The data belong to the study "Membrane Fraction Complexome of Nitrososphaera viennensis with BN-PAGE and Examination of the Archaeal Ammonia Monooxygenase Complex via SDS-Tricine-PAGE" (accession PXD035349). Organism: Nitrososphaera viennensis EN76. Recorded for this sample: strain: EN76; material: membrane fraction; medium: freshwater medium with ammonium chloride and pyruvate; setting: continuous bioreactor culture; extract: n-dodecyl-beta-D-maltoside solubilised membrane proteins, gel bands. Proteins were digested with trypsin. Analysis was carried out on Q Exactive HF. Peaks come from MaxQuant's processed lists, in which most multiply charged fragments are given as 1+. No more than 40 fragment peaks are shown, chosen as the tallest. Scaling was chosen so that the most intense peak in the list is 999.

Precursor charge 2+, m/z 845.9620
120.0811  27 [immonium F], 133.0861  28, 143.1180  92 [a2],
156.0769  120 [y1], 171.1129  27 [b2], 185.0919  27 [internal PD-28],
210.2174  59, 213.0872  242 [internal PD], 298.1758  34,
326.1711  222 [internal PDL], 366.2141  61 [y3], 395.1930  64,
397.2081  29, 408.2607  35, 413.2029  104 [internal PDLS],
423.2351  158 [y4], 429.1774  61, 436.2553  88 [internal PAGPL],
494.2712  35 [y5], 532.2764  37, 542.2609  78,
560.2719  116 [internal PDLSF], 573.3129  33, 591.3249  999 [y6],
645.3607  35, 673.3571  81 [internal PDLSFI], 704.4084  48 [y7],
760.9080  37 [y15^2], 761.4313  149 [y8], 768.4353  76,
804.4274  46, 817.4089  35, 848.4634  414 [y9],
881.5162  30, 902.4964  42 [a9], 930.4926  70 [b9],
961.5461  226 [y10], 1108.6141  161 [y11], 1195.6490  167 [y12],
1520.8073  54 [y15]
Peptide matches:
- AVPDLSFISGIPAGPLH - 99%
Modifications: none
Theoretical neutral mass: 1689.9090 Da
Mass error: +0.3 ppm
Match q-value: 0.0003
Taxon: Nitrososphaera viennensis